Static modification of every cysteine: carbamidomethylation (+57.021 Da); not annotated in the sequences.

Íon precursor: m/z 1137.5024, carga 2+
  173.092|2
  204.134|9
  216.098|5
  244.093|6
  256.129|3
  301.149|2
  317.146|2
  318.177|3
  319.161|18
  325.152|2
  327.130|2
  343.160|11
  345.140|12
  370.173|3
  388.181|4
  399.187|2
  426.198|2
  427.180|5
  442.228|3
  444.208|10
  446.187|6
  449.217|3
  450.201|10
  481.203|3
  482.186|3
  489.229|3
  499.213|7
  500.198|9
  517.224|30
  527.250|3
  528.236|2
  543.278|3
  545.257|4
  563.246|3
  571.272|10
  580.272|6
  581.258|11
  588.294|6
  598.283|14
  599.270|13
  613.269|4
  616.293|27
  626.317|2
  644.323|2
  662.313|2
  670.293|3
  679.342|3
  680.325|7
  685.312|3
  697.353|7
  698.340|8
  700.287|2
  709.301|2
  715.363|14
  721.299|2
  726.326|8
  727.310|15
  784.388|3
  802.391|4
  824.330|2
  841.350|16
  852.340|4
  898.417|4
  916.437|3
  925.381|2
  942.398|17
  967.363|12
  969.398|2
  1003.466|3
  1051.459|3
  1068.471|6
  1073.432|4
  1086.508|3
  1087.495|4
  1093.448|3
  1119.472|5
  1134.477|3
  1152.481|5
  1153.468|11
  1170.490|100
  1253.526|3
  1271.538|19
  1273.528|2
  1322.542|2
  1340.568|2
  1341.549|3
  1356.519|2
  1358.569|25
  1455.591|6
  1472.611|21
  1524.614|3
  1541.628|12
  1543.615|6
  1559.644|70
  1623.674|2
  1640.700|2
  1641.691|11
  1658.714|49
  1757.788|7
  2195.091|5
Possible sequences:
1) ATTNEVVSNSTPMTNGGYMN(deam)GK (prob. 0.98)
Modifications: deamidation on N20
Monoisotopic mass: 2272.9940 Da
Share of listed intensity explained: 81%
Backbone bonds with an ion: 17 of 21
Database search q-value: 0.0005
Observed mass: 2272.990 Da
Fragment annotation:
b2 173.092
y2 204.134
internal TN 216.098
internal NE 244.093
b3-H2O 256.129
y3-H2O 301.149
internal TTN 317.146
y3 319.161
internal NEV-H2O 325.152
internal TNE-H2O 327.130
internal NEV 343.160
internal TNE 345.140
b4-H2O 370.173
b4 388.181
internal NEVV 442.228
internal TNEV 444.208
internal TTNE 446.187
y4 450.201
a5 489.229
b5-H2O 499.213
b5-NH3 500.198
b5 517.224
a6 588.294
b6-H2O 598.283
b6-NH3 599.270
y5 613.269
b6 616.293
b7-H2O 697.353
b7-NH3 698.340
b7 715.363
y7 727.310
b8-H2O 784.388
b8 802.391
y8-NH3 824.330
y8 841.350
b9-H2O 898.417
b9 916.437
y9 942.398
b10 1003.466
y20(2+) 1051.459
y10 1073.432
b11-H2O 1086.508
b11-NH3 1087.495
y11-H2O 1152.481
y11-NH3 1153.468
y11 1170.490
y12-H2O 1253.526
y12 1271.538
y13-H2O 1340.568
y13-NH3 1341.549
y13 1358.569
y14-NH3 1455.591
y14 1472.611
y15-H2O 1541.628
y15 1559.644
y16-H2O 1640.700
y16-NH3 1641.691
y16 1658.714
y17 1757.788

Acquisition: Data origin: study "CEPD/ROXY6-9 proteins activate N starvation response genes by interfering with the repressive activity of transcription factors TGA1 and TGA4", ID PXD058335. Taxonomy: Arabidopsis thaliana. Recorded for this sample: strain: Col-0; material: root; treatment: biotin 150 µM, 1 h; extract: streptavidin pull-down of biotinylated proteins. Proteins were cut into peptides with trypsin. The instrument in this experiment was Q Exactive HF. The peak lists were processed by MaxQuant, which moves fragments of known charge to their 1+ m/z.